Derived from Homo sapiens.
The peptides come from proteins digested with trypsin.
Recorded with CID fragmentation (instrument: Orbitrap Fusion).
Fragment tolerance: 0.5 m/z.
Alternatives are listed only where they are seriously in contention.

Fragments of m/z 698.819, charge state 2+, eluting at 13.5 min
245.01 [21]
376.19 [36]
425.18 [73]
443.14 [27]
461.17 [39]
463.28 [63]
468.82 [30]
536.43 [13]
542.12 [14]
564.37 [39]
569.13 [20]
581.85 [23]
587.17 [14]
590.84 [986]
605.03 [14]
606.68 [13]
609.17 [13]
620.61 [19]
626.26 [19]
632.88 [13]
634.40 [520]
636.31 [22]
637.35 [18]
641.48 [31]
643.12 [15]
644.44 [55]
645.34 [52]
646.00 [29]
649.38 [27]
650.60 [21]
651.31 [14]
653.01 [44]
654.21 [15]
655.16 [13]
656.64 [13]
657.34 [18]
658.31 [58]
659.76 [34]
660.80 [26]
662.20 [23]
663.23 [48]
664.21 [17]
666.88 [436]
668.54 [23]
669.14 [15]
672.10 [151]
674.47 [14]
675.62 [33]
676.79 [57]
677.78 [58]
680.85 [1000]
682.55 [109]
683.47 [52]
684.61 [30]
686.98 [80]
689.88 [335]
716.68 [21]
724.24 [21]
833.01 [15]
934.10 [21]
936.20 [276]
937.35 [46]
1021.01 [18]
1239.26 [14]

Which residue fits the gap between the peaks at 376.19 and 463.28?
A residue mass of 87.03, that of serine (S), matches the observed gap of 87.09.

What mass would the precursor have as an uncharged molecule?
1395.623 Da, i.e. (m/z − 1.00728) × 2.

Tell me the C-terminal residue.
Lysine (K)

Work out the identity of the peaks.
y1 +K[TMT6plex]	376.19
y2 +S	463.28
y3 +T	564.37
y4 +C[Carbamidomethyl]	724.24
y6²⁺ +PD	468.82
y8²⁺ +PM[Oxidation]	590.84
y9²⁺ +S	634.40
b4	461.17
b4-H2O	443.14
precursor-H2O²⁺	689.88

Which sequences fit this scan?
[Acetyl]-SSPM[Oxidation]PDC[Carbamidomethyl]TSK[TMT6plex] (99%)